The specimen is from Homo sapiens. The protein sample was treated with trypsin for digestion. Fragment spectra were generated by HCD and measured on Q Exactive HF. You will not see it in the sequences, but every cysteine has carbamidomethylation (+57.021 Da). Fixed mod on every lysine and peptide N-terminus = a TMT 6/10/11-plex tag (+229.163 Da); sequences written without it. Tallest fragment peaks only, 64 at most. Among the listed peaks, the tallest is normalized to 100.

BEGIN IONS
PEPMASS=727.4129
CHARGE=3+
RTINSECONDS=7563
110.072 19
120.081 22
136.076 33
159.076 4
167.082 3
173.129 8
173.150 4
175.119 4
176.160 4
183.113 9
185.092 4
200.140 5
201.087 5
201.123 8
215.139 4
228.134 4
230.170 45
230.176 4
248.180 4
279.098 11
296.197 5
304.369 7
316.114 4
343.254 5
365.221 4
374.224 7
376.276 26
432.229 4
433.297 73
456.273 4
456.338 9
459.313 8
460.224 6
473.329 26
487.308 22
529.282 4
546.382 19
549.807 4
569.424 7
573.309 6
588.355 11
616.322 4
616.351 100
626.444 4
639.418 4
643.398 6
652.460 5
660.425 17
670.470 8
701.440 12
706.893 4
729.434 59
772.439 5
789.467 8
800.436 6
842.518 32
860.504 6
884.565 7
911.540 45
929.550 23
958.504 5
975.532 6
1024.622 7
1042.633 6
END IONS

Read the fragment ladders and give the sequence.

The precursor is at m/z 727.4129, its charge is 3+, and its neutral mass is 2179.217 Da.

In the y series, reading runs from the C-terminus and begins at water plus a proton (19.018):
y1 376.276: +357.258 = K(+229.16)
y2 433.297: +57.021 = G
y3 546.382: +113.085 = L/I
y4 660.425: +114.043 = N
y5 789.467: +129.042 = E
y6 860.504: +71.037 = A
y7 975.532: +115.028 = D
What remains between the final y ion and the whole peptide (MH+)? 1204.69 = an unread stretch

In the b series, reading runs from the N-terminus and begins at a proton (1.007):
b2 374.224: +373.217 = tentatively G + S, after taking off the terminal +229.16, order unknown
b3 487.308: +113.084 = L/I
b4 616.351: +129.043 = E
b5 729.434: +113.083 = L/I
b6 842.518: +113.084 = L/I
b7 929.550: +87.032 = S
b8 1042.633: +113.083 = L/I

Across the two ladders, b 1042.633 to the complement of y 975.532: 163.07 = Y

Reading, N- to C-terminus: {373.217}LELLSLYDAENLGK (unresolved stretches are given as masses). L is written for L/I.

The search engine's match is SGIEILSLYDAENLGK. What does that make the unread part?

[TMT6plex]-SG accounts for the 373.217 gap (calc. 373.216).
The whole peptide comes to 2179.214 Da, against 2179.217 measured.

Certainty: secure, 99%
Interpreted peaks: 376.276 y1, 433.297 y2, 546.382 y3, 660.425 y4, 789.467 y5, 860.504 y6, 975.532 y7, 374.224 b2, 487.308 b3, 616.351 b4, 729.434 b5, 842.518 b6, 929.550 b7, 1042.633 b8, 643.398 y4-NH3, 772.439 y5-NH3, 958.504 y7-NH3, 911.540 b7-H2O, 1024.622 b8-H2O, 459.313 a3, 588.355 a4, 701.440 a5, 173.129 int(LS-CO), 183.113 int(LS-H2O), 200.140 int(NL-CO), 201.087 int(AE), 201.123 int(LS), 228.134 int(NL), 279.098 int(YD), 316.114 int(DAE), 136.076 immonium Y, 230.170 cleaved tag